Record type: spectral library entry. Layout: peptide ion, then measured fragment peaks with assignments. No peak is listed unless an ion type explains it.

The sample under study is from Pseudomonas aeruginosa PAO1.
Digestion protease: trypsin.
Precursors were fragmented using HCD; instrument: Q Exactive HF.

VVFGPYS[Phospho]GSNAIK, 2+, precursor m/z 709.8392
'120.081': 5225 "immonium F"; '127.086': 432 "internal GP-CO"; '129.102': 1500 "y1-H2O"
'130.086': 1884 "y1-NH3"; '136.076': 517 "immonium Y"; '147.113': 2734 "y1"
'155.081': 365 "internal GP"; '171.149': 10000 "a2"; '177.102': 279 "internal FG-CO"
'199.144': 7920 "b2"; '205.097': 765 "internal FG"; '219.149': 533 "internal VF-CO"
'247.144': 333 "internal VF"; '260.196': 833 "y2"; '304.165': 678 "internal VFG"
'331.233': 290 "y3"; '346.212': 757 "b3"; '375.238': 258 "a4"
'403.233': 826 "b4"; '445.277': 335 "y4"; '459.737': 4514 "y9-H3PO4^2+"
'488.248': 2656 "y10-H3PO4^2+"; '508.725': 6074 "y9^2+"; '532.308': 294 "y5"
'537.236': 3301 "y10^2+"; '561.782': 3149 "y11-H3PO4^2+"; '589.330': 1699 "y6"
'610.770': 5425 "y11^2+"; '658.351': 1393 "y7-H3PO4"; '756.328': 1302 "y7"
'821.415': 1407 "y8-H3PO4"; '918.468': 3250 "y9-H3PO4"; '919.387': 290 "y8"
'975.489': 4675 "y10-H3PO4"; '1016.444': 2493 "y9"; '1055.452': 356 "y10-H2O"
'1073.465': 4238 "y10"; '1122.557': 4712 "y11-H3PO4"; '1220.534': 3206 "y11"
Confidence: almost certain